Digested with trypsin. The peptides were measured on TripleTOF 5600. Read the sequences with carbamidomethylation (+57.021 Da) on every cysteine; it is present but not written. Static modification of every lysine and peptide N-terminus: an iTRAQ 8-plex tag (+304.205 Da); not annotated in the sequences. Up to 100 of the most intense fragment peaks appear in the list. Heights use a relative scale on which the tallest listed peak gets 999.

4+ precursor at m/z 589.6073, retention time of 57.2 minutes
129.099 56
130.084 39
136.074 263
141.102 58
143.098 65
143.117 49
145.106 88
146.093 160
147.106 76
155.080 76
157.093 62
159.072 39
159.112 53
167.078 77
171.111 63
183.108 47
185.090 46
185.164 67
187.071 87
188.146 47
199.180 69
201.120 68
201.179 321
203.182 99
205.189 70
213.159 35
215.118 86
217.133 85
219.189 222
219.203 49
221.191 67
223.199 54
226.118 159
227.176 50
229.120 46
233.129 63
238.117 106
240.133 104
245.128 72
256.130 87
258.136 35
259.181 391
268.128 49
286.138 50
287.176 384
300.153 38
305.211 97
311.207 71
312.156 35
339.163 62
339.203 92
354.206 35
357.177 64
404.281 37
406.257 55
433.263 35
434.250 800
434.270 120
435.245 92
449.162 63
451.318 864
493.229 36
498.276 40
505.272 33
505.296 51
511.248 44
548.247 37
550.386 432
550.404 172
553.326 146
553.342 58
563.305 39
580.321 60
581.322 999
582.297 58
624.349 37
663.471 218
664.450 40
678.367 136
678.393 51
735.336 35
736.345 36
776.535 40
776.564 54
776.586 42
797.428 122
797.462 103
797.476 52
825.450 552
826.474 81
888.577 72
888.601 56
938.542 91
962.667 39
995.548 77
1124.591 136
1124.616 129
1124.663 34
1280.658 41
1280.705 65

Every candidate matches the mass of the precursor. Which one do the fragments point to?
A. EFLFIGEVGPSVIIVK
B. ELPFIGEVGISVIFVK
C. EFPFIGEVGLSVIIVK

Result: C, EFPFIGEVGLSVIIVK. Count of matched b and y ions: 7 for A, 3 for B and 13 for C.

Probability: 0.99
Matched peaks: 451.318 -> y1, 550.386 -> y2, 663.471 -> y3, 776.564 -> y4, 962.667 -> y6, 434.250 -> b1, 581.322 -> b2, 678.367 -> b3, 825.450 -> b4, 938.542 -> b5, 995.548 -> b6, 1124.591 -> b7, 1280.705 -> b9, 563.305 -> b2-H2O, 406.257 -> a1, 553.326 -> a2, 143.117 -> int(IG-CO), 171.111 -> int(IG), 185.164 -> int(VI-CO), 187.071 -> int(GE), 199.180 -> int(II-CO), 213.159 -> int(VI), 217.133 -> int(FP-CO), 227.176 -> int(II), 229.120 -> int(EV), 245.128 -> int(FP), 268.128 -> int(GEV-H2O), 286.138 -> int(GEV), 300.153 -> int(IGE), 305.211 -> cleaved tag